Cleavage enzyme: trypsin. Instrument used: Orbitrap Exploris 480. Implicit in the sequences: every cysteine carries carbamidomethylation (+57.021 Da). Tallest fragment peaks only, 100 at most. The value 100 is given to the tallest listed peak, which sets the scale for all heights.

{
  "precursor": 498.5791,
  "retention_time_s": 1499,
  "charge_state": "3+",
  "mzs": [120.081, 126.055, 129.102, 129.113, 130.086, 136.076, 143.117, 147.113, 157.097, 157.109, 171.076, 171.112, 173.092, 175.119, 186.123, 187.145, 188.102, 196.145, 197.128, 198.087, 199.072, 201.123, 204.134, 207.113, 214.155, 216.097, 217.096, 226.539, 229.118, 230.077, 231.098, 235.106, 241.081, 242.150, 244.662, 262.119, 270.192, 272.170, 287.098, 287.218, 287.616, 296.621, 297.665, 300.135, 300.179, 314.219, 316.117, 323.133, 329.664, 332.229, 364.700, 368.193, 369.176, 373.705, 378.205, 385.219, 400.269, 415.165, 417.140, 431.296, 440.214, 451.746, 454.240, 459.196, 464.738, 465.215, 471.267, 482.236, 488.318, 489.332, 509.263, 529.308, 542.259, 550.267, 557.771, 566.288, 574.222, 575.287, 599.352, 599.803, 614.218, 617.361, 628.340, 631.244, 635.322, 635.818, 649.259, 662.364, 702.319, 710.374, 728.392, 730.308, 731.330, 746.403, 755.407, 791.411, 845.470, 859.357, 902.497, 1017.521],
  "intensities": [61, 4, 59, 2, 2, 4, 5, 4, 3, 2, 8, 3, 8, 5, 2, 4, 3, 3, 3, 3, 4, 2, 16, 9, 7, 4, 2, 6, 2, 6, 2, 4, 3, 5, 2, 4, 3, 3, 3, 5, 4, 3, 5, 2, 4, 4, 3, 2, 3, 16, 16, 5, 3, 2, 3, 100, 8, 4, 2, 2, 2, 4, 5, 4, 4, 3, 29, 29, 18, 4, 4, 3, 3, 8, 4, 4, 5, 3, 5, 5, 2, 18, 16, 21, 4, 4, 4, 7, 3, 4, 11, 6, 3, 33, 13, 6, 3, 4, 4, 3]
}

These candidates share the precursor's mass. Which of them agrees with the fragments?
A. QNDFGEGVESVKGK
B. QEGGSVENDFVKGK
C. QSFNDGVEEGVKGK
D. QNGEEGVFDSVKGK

Answer: C

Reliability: high, 99%
Fragment annotation:
147.113	y1 +K
204.134	y2 +G
332.229	y3 +K
431.296	y4 +V
488.318	y5 +G
244.662	y5^2
617.361	y6 +E
746.403	y7 +E
373.705	y7^2
845.470	y8 +V
902.497	y9 +G
451.746	y9^2
1017.521	y10 +D
509.263	y10^2
566.288	y11^2 +N
216.097	b2 +QS
649.259	b6
129.102	y1-18
130.086	y1-17
186.123	y2-18
314.219	y3-18
599.352	y6-18
300.179	y6-18^2
728.392	y7-18
364.700	y7-18^2
557.771	y11-17^2
198.087	b2-18
199.072	b2-17
459.196	b4-18
574.222	b5-18
631.244	b6-18
730.308	b7-18
859.357	b8-18
188.102	a2
287.098	internal NDG
120.081	imm F